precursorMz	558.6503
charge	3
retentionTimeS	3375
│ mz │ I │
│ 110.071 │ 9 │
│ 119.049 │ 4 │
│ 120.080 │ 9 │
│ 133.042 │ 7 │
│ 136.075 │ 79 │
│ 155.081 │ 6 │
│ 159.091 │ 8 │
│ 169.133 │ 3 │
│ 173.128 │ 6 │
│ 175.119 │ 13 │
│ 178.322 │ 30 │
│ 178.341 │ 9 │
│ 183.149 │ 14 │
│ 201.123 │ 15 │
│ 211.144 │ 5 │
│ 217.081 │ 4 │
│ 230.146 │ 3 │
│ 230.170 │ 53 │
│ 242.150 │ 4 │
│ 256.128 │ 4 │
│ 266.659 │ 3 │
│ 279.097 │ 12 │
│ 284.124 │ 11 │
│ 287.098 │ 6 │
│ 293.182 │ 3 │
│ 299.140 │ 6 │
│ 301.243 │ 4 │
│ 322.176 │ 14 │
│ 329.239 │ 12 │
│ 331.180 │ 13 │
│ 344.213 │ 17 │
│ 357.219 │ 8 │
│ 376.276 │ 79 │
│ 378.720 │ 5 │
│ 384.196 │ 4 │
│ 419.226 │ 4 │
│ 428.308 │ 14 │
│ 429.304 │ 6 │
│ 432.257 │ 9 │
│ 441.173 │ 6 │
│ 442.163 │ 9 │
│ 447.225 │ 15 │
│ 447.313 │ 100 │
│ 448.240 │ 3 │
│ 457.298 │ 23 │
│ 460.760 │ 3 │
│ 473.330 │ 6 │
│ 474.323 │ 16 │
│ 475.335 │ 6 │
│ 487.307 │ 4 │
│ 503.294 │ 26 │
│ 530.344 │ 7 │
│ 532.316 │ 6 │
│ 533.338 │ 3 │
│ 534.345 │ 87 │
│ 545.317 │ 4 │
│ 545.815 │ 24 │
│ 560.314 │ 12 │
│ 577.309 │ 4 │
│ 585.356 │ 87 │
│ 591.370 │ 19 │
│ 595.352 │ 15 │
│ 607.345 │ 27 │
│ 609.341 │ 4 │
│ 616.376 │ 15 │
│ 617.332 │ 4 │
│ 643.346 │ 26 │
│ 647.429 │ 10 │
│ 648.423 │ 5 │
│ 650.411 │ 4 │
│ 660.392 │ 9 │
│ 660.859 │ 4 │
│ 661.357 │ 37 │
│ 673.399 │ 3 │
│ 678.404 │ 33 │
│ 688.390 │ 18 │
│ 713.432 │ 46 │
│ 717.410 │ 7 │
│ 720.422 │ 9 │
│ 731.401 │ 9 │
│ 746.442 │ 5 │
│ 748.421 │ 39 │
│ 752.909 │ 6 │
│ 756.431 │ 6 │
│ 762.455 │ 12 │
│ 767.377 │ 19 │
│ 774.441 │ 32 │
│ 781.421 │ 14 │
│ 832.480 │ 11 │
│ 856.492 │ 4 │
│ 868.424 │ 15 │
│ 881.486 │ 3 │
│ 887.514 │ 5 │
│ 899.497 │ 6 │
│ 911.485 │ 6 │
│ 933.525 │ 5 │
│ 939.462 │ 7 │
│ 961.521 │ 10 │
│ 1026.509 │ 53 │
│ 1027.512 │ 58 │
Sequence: (+229.16)-VVYSPGEPLAGTVR - 0.99
Modified residues: a TMT 6/10/11-plex tag on the N-terminus
Molecular formula: C73[13C]4H125N18[15N]O22
Monoisotopic mass: 1672.9351 Da
Error: -3.6 ppm
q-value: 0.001
Organism: Homo sapiens
Measured neutral mass: 1672.929 Da
Order taken from the database: G11-V13
Annotated peaks: 175.119: y1 +R, 432.257: y4 +GTV, 503.294: y5 +A, 616.376: y6 +L, 713.432: y7 +P, 357.219: y7++, 899.497: y9 +GE, 329.239: b1 +(+229.16)-V, 428.308: b2 +V, 591.370: b3 +Y, 678.404: b4 +S, 832.480: b6 +PG, 961.521: b7 +E, 881.486: y9-H2O, 660.392: b4-H2O, 301.243: a1, 650.411: a4, 933.525: a7, 242.150: internal LAG, 284.124: internal PGE, 447.225: internal VYSP, 136.075: imm(Y), 230.170: tag ion

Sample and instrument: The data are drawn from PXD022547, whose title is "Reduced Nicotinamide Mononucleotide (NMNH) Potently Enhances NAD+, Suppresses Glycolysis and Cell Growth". Sample: Homo sapiens. The sample: material: cultured cells. The proteins were cleaved with trypsin. Mass spectrometer Orbitrap Fusion Lumos, fragmentation HCD.